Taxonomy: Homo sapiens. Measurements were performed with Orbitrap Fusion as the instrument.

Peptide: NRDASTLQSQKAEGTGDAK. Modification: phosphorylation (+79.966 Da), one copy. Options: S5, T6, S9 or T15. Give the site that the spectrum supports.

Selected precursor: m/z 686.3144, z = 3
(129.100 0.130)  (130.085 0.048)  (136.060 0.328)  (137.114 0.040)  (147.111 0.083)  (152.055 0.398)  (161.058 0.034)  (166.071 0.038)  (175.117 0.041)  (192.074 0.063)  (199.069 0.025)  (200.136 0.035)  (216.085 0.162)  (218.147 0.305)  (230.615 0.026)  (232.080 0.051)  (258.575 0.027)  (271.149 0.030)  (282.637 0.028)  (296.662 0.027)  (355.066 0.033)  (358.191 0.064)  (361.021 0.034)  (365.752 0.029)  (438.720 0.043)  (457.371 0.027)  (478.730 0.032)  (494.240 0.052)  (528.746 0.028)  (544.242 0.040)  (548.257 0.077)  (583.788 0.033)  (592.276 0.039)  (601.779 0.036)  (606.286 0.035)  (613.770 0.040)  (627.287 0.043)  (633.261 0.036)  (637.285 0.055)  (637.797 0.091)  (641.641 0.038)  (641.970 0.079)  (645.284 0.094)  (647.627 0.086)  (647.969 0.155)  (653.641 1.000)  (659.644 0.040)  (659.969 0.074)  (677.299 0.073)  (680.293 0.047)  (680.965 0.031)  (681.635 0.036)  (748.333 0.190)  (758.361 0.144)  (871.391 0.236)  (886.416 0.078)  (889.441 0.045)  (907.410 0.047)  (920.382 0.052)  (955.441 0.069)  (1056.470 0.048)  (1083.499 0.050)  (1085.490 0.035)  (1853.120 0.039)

The modified site is S9, giving NRDASTLQS[Phospho]QKAEGTGDAK. The fragment evidence, b(6) at 645.284, b(7) at 758.361 and b(8) at 886.416, agrees with S9 but not with T6. Take b(6) at 645.284, b(7) at 758.361 and b(8) at 886.416: this evidence fits S9 and not S5. A modification at S9 accounts for y(9)++ at 438.720, y(6) at 548.257 and y(7) at 677.299, whereas one at T15 does not.

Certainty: almost certain
Peaks accounted for:
653.641  p-H3PO4+++
218.147  y(2)
871.391  b(17)-H3PO4++
748.333  y(8)
758.361  b(7)
129.100  y(1)-H2O
645.284  b(6)
147.111  y(1)
886.416  b(8)
548.257  y(6)
677.299  y(7)
955.441  b(9)-H3PO4
920.382  b(17)++
494.240  y(10)-NH3++
1083.499  b(10)-H3PO4
130.085  y(1)-NH3
680.293  p-H2O+++
438.720  y(9)++
627.287  b(6)-H2O
544.242  b(5)
200.136  y(2)-H2O
271.149  b(2)